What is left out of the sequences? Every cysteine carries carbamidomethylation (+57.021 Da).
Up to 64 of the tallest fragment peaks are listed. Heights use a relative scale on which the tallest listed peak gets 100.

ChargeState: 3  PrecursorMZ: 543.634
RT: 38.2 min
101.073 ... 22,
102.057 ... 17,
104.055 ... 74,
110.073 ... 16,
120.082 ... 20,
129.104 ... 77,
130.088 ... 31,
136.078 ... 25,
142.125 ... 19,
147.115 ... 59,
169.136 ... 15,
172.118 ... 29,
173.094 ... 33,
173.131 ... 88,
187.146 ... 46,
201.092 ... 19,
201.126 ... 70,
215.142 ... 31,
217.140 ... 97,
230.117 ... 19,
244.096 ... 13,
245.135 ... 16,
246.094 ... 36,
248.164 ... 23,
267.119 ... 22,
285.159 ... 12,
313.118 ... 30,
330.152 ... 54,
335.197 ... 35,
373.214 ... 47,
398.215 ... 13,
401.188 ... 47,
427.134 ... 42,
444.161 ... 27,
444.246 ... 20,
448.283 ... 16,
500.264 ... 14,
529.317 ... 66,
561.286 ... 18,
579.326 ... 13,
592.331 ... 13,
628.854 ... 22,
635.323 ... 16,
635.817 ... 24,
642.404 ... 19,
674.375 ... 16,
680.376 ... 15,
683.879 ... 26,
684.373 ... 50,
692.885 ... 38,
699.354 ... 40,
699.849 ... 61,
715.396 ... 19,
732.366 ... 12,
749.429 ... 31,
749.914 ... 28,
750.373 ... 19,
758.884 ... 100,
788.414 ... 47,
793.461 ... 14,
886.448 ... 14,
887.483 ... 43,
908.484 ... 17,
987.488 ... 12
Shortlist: {"MLQELDEKLPERK": "99%"}
Monoisotopic mass: 1627.8603 Da; Explained intensity: 32%; Bond coverage: 6 of 12; Source protein: GNAT family N-acetyltransferase (RAK27_17445, A0AAW9JXU0); Species: Carnobacterium maltaromaticum
Annotation:
101.073 ... 22 immonium Q,
102.057 ... 17 immonium E,
104.055 ... 74 immonium M,
110.073 ... 16 ?,
120.082 ... 20 ?,
129.104 ... 77 y1-H2O,
130.088 ... 31 y1-NH3,
136.078 ... 25 ?,
142.125 ... 19 ?,
147.115 ... 59 y1,
169.136 ... 15 ?,
172.118 ... 29 ?,
173.094 ... 33 ?,
173.131 ... 88 ?,
187.146 ... 46 ?,
201.092 ... 19 ?,
201.126 ... 70 ?,
215.142 ... 31 ?,
217.140 ... 97 a2,
230.117 ... 19 ?,
244.096 ... 13 ?,
245.135 ... 16 b2,
246.094 ... 36 ?,
248.164 ... 23 ?,
267.119 ... 22 ?,
285.159 ... 12 ?,
313.118 ... 30 ?,
330.152 ... 54 ?,
335.197 ... 35 ?,
373.214 ... 47 ?,
398.215 ... 13 ?,
401.188 ... 47 ?,
427.134 ... 42 ?,
444.161 ... 27 ?,
444.246 ... 20 ?,
448.283 ... 16 ?,
500.264 ... 14 ?,
529.317 ... 66 y4,
561.286 ... 18 ?,
579.326 ... 13 ?,
592.331 ... 13 ?,
628.854 ... 22 y10^2,
635.323 ... 16 ?,
635.817 ... 24 ?,
642.404 ... 19 y5,
674.375 ... 16 ?,
680.376 ... 15 ?,
683.879 ... 26 y11-H2O^2,
684.373 ... 50 y11-NH3^2,
692.885 ... 38 y11^2,
699.354 ... 40 ?,
699.849 ... 61 ?,
715.396 ... 19 ?,
732.366 ... 12 ?,
749.429 ... 31 y12^2,
749.914 ... 28 ?,
750.373 ... 19 ?,
758.884 ... 100 ?,
788.414 ... 47 ?,
793.461 ... 14 ?,
886.448 ... 14 ?,
887.483 ... 43 ?,
908.484 ... 17 ?,
987.488 ... 12 b8
Likely co-fragmented peptide: ITQQNHDLTMLSTK (3+), giving 215.142 b2, 248.164 y2, 335.197 y3, 448.283 y4, 579.326 y5, 680.376 y6, 793.461 y7, 908.484 y8

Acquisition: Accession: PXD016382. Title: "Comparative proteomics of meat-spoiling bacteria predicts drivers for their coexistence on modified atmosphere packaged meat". Recorded for this sample: material: bacterial cells; medium: meat simulation medium; time: exponential growth phase. Digested with trypsin. Acquisition: HCD on Q Exactive HF-X.